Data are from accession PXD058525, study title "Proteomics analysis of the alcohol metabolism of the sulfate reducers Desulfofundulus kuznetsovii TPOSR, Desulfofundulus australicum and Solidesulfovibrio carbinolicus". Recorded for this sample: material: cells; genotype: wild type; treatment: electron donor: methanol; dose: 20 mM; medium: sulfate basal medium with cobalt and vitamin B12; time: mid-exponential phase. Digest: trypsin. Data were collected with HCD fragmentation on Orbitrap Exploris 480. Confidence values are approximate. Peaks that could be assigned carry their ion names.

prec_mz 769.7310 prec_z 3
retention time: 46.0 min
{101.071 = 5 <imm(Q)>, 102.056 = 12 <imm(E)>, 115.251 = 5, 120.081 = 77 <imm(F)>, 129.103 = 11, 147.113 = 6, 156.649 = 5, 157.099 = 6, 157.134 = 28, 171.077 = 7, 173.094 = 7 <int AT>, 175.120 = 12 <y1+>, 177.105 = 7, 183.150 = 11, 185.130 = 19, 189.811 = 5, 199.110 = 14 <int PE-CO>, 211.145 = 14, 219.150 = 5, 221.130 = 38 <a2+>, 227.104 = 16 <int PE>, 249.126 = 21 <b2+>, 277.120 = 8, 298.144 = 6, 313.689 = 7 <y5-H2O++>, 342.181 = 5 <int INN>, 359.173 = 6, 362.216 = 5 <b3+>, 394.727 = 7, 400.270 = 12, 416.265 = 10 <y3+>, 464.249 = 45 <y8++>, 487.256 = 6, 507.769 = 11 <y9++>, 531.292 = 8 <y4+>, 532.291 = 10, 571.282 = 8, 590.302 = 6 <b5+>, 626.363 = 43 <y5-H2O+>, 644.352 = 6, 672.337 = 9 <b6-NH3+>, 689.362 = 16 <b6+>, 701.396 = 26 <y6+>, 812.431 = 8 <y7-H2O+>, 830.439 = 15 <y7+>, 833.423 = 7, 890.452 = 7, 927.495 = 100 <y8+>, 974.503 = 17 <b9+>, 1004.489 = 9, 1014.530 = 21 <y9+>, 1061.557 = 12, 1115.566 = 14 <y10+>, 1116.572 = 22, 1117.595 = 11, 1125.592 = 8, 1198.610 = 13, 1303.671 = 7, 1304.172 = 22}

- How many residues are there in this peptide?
  The peptide is 21 residues long.

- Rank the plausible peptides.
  {"TFINNVVEGFATSPEGIDQLR": "99%"}

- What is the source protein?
  Phosphoenolpyruvate synthase (C3Y92_12885, A0A4P6HLI7, Solidesulfovibrio carbinolicus), residues 144 to 164.